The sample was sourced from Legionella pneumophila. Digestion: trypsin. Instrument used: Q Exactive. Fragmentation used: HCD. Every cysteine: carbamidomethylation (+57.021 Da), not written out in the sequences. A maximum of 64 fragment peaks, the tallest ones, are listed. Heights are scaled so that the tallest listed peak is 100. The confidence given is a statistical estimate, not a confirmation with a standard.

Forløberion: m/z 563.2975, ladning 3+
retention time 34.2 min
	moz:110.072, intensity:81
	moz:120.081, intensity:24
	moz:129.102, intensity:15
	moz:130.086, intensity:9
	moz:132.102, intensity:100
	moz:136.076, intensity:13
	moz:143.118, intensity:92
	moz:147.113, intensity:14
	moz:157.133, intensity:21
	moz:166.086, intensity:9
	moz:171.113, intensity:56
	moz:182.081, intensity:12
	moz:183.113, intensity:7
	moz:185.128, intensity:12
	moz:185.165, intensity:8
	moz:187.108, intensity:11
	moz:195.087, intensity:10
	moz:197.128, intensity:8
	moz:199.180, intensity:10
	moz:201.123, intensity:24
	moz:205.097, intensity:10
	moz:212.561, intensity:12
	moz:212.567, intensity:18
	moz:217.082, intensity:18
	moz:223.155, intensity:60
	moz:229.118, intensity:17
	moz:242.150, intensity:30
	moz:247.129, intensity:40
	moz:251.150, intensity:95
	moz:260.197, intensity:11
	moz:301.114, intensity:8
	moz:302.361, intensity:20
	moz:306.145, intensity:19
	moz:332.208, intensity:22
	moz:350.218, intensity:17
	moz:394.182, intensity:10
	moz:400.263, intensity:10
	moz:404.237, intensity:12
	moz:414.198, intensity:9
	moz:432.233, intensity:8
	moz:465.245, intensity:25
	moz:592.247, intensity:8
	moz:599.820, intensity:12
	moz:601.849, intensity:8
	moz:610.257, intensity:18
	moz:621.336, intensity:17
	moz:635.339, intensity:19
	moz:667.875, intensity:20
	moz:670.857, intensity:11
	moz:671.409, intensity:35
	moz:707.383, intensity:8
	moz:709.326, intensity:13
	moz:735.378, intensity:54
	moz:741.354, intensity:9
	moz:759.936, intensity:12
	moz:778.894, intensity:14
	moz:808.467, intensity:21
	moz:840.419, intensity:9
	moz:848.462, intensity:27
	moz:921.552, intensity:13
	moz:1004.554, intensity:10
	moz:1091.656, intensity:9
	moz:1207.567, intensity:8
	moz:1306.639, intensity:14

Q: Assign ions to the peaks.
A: y1 = 132.10; y2 = 247.13; y8 = 741.35; y9 = 840.42; b2 = 251.15; b3 = 350.22; b4 = 465.25; b6 = 621.34; b7 = 735.38; b8 = 848.46; b10 = 1004.55; b12²⁺ = 599.82; b13²⁺ = 635.34; b14²⁺ = 670.86; b16²⁺ = 778.89; y2-H2O = 229.12; b3-H2O = 332.21; a2 = 223.16; a7 = 707.38; internal GH = 195.09; internal TD = 217.08; Imm-H = 110.07

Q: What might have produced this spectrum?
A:
1. HLVDVGNLVGHGAATDL, 99%

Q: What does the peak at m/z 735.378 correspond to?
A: mz=735.378; ion=b7; description=the first 7 residues (HLVDVGN), charge 1+

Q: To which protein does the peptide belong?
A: Efflux RND transporter periplasmic adaptor subunit (lmxE, Q8RNR1), residues 194 to 210 (not unique: other genes encoding it, 3).

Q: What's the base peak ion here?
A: m/z 132.102 = y1; the last residue (L), charge 1+.